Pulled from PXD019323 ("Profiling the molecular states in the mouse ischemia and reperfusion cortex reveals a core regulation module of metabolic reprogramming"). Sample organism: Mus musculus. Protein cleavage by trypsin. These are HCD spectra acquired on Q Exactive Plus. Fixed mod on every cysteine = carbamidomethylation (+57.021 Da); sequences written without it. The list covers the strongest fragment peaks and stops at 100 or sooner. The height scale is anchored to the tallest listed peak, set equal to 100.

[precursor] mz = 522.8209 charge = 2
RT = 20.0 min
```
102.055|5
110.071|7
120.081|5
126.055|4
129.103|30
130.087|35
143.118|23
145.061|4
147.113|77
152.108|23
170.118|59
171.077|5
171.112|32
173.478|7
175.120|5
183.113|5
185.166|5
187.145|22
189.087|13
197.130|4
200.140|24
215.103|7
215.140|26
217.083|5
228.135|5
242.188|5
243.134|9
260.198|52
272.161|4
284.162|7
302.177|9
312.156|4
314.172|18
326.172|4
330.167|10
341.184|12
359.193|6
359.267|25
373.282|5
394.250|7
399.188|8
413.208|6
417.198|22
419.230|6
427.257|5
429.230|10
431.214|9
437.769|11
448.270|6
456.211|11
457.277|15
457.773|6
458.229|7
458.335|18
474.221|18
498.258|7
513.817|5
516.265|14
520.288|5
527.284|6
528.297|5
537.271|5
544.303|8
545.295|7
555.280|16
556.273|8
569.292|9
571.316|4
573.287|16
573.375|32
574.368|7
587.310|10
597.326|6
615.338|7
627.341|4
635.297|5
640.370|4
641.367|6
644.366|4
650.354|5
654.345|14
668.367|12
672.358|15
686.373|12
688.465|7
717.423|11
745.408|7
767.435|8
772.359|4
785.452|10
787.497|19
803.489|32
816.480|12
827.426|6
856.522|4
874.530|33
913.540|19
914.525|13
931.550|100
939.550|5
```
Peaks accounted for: 147.11 y_1+ +K, 260.20 y_2+ +I, 359.27 y_3+ +V, 458.34 y_4+ +V, 787.50 y_6+ +K(hib)D, 394.25 y_6++, 874.53 y_7+ +S, 437.77 y_7++, 931.55 y_8+ +G, 171.11 b_2+ +LG, 587.31 b_5+ +SK(hib)D, 686.37 b_6+ +V, 785.45 b_7+ +V, 129.10 y_1-H2O+, 130.09 y_1-NH3+, 242.19 y_2-H2O+, 856.52 y_7-H2O+, 913.54 y_8-H2O+, 914.53 y_8-NH3+, 457.28 y_8-H2O++, 569.29 b_5-H2O+, 668.37 b_6-H2O+, 767.44 b_7-H2O+, 143.12 a_2+, 513.82 precursor-H2O++, 145.06 internal-GS, 215.10 internal-DV, 314.17 internal-DVV, 330.17 internal-K(hib)D, 341.18 internal-GSK(hib)-H2O, 359.19 internal-GSK(hib), 399.19 internal-SK(hib)D-H2O, 417.20 internal-SK(hib)D, 427.26 internal-DVVI, 474.22 internal-GSK(hib)D, 516.27 internal-SK(hib)DV
Top candidate: LGSK(hib)DVVIK - uncertain, 50%
Measured neutral mass: 1043.627 Da